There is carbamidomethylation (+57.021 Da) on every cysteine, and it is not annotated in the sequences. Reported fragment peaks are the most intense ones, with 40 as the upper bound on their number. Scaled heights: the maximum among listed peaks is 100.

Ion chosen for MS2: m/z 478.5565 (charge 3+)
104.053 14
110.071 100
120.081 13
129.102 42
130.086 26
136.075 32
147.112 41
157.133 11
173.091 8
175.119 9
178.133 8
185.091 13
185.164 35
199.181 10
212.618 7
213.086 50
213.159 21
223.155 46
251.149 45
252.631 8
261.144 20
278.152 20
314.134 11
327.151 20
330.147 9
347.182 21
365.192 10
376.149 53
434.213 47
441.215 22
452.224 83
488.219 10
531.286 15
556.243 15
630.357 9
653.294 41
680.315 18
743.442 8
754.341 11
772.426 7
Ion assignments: y1 +K = 147.112, y2 +M = 278.152, y3 +Y = 441.215, y4 +D = 556.243, y5 +P = 653.294, y5²⁺ = 327.151, y6 +T = 754.341, b2 +HI = 251.149, b3 +N = 365.192, b4 +S = 452.224, b6 +PM = 680.315, y1-H2O = 129.102, y1-NH3 = 130.086, b3-H2O = 347.182, b4-H2O = 434.213, b9-H2O²⁺ = 488.219, a2 = 223.155, int. SP = 185.091, int. PD = 213.086, int. TPD = 314.134, int. PMT = 330.147, int. PDY = 376.149, Imm-M = 104.053, Imm-H = 110.071, Imm-Y = 136.075
Top hit: HINSPMTPDYMK (high, 99%)
Modifications: none | Formula: C62H96N16O19S2 | Bond coverage: 9 of 11 | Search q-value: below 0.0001 | Protein match: Glyceraldehyde-3-phosphate dehydrogenase (PANT1444_LOCUS10262, A0A7S0EMD8) | Species: Phaeocystis antarctica

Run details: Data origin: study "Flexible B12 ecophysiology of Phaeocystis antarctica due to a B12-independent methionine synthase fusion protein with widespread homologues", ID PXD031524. The material is from Phaeocystis antarctica. Cleaved with trypsin. The spectra were recorded on Q Exactive.